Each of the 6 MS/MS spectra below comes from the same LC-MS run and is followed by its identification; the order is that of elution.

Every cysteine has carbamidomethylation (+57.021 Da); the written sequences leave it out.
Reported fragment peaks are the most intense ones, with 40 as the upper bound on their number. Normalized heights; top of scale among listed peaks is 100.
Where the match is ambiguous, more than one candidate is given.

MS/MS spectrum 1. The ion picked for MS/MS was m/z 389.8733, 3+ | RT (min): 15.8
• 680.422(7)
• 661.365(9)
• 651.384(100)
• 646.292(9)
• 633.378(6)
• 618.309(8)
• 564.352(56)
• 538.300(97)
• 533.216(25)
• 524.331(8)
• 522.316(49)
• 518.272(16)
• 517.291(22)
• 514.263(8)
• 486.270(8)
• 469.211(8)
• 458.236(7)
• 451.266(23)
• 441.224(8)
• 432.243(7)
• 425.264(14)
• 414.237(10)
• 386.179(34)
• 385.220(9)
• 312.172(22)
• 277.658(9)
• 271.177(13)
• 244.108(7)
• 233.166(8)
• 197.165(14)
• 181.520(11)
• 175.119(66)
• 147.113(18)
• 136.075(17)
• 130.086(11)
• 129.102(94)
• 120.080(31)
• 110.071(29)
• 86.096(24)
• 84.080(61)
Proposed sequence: NRDM[+15.9949]LPLHR, firm, 99%
Precursor mass error: +0.2 ppm; From protein: Rhoptry neck protein 2 (RON2, B6KV60); Location: 480-488; Precursor neutral mass: 1166.598 Da; Stretches of unproven order: N1-D3, L7-H8
Interpreted peaks: 86.096: imm(L/I), 110.071: imm(H), 175.119: y1, 386.179: b3, 425.264: y3, 522.316: y4, 533.216: b4, 618.309: a5, 646.292: b5

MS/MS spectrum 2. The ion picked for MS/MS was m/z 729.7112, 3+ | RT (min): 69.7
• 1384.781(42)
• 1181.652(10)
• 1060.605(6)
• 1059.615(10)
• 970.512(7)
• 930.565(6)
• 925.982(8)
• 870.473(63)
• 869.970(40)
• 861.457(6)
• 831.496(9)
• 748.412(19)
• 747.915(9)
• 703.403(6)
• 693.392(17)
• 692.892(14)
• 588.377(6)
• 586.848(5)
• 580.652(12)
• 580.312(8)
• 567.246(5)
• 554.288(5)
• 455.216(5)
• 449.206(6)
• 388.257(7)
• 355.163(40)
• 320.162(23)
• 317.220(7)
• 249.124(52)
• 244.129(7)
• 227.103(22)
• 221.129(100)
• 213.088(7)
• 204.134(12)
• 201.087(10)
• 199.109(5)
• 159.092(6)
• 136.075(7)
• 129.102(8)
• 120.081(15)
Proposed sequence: TFAEPEQPDIEVKDTVAIGK, firm, 99%
Precursor mass error: +0.5 ppm; From protein: Immune mapped protein 2 N-terminal domain-containing protein (TGME49_232280, S8F5Z1); Location: 154-173; Precursor neutral mass: 2186.112 Da; Stretches of unproven order: T1-F2, P5-Q7, P8-D9, T15-V16, G19-K20
Interpreted peaks: 120.081: imm(F), 129.102: y1-H2O, 199.109: internal EP-CO, 201.087: internal AE, 204.134: y2, 213.088: internal PD, 221.129: a2, 227.103: internal EP, 244.129: internal KD, 249.124: b2, 317.220: y3, 320.162: b3, 355.163: internal PEQ, 388.257: y4, 449.206: b4, 455.216: internal PDIE, 554.288: internal PDIEV, 567.246: internal PEQPD, 586.848: y11^2, 588.377: y6, 692.892: y13^2, 693.392: y13^2 isotope, 703.403: y7, 747.915: y14-H2O^2, 748.412: y14-NH3^2, 831.496: y8, 861.457: y16-NH3^2, 869.970: y16^2, 870.473: y16^2 isotope, 925.982: y17-NH3^2, 930.565: y9, 1059.615: y10, 1384.781: y13

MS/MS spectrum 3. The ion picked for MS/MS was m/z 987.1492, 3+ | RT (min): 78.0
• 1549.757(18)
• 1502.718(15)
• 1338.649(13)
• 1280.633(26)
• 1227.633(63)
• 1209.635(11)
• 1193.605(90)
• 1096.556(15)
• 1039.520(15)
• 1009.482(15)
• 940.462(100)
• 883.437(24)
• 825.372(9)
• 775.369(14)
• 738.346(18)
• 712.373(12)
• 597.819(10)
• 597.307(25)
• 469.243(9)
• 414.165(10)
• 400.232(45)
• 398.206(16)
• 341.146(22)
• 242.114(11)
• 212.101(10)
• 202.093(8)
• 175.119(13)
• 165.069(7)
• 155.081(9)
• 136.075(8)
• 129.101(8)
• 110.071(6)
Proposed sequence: AWSPGSGVSLPVSAGGPGDSPGVGGGGPSQPQR, good, 90%
Precursor mass error: +1.3 ppm; From protein: Uncharacterized protein (TGME49_216580, A0A125YUQ2); Location: 174-206; Precursor neutral mass: 2958.426 Da; Stretches of unproven order: A1-L10, V12-G16, P17-D19, G22-V23, P28-Q30, P31-Q32
Interpreted peaks: 155.081: internal PG, 175.119: y1, 242.114: internal SPG, 398.206: internal PGSGV, 400.232: y3, 469.243: internal PVSAGG, 597.307: y13^2, 712.373: y6, 775.369: y17^2, 883.437: y9, 940.462: y10, 1009.482: y23^2, 1039.520: b11, 1096.556: y12, 1193.605: y13, 1280.633: y14, 1549.757: y17

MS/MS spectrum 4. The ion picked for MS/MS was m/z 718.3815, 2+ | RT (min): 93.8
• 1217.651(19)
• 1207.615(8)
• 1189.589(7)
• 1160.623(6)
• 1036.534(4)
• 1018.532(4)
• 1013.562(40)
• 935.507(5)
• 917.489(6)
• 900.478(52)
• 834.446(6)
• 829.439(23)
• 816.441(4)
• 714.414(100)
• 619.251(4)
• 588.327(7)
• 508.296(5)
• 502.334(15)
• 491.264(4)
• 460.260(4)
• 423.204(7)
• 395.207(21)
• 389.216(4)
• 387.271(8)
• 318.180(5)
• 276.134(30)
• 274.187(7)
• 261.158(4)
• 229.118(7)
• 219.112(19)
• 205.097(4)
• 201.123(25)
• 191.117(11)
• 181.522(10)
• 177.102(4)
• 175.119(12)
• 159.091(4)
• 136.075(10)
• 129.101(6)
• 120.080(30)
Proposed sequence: FAGFLADPDILTR, firm, 99%
Precursor mass error: -1.6 ppm; From protein: Alveolin domain containing intermediate filament IMC3 (ALV3, A0A125YIN2); Location: 430-442; Precursor neutral mass: 1434.748 Da; Stretches of unproven order: F1-A2, P8-D9, I10-T12
Interpreted peaks: 120.080: imm(F), 175.119: y1, 177.102: internal GF-CO, 191.117: a2, 201.123: internal DI-CO, 205.097: internal GF, 219.112: b2, 229.118: internal DI, 261.158: internal FL, 276.134: b3, 318.180: internal GFL, 389.216: internal AGFL, 395.207: a4, 423.204: b4, 502.334: y4, 714.414: y6, 829.439: y7, 900.478: y8, 1013.562: y9, 1160.623: y10, 1217.651: y11

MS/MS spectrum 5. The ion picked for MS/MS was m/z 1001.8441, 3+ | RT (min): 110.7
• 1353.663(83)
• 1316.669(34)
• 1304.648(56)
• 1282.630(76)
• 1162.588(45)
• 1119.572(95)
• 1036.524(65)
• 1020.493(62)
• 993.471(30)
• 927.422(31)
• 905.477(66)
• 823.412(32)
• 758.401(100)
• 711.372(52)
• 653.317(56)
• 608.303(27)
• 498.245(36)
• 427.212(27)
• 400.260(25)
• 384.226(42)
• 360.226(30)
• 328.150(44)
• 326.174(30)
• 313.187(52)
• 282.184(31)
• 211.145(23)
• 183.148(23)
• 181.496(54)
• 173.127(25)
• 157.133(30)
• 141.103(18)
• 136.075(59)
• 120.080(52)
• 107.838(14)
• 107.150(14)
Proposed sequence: ALQAPETPEVPSVMTVAYVDFPSVDAAAK, good, 90%
Precursor mass error: +5.3 ppm; From protein: RanBP2-type domain-containing protein (TGME49_238510, A0A125YMD4); Location: 304-332; Precursor neutral mass: 3002.510 Da; Stretches of unproven order: A1-Q3, P5-T7, P8-V10, P11-V16, P22-D25, A26-K29
Interpreted peaks: 120.080: imm(F), 136.075: imm(Y), 157.133: a2, 313.187: b3, 326.174: internal PEV, 328.150: internal PET, 360.226: y4, 384.226: b4, 653.317: internal PETPEV, 711.372: b7, 758.401: y8, 905.477: y9, 1020.493: y10, 1036.524: b10, 1119.572: y11, 1282.630: y12, 1353.663: y13

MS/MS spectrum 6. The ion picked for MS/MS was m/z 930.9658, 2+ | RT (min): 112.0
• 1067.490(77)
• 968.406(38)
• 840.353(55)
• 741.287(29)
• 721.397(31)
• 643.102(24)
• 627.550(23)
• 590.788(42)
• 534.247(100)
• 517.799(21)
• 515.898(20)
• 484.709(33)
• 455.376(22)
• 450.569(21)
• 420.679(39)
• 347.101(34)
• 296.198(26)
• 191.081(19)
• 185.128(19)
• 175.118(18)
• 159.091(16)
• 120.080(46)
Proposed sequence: CADPPEAVQVLVTMLAF, good, 90%
Precursor mass error: +0.5 ppm; From protein: RNA helicase-1 (TGME49_210370, A0A125YV61); Location: 463-479; Precursor neutral mass: 1859.917 Da; Stretches of unproven order: C1-D3, P4-A7, L11-F17
Interpreted peaks: 120.080: imm(F), 347.101: b3, 741.287: b7, 840.353: b8, 968.406: b9, 1067.490: b10

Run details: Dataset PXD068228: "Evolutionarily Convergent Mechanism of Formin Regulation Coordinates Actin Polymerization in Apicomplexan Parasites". Taxon: Toxoplasma gondii ME49. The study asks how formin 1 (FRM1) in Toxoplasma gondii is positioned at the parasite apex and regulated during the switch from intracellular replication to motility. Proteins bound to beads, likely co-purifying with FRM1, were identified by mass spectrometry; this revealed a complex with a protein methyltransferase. Sample conditions: strain: ME49; extract: in-gel tryptic digest. The protein sample was treated with trypsin for digestion. Data acquired on Orbitrap Eclipse.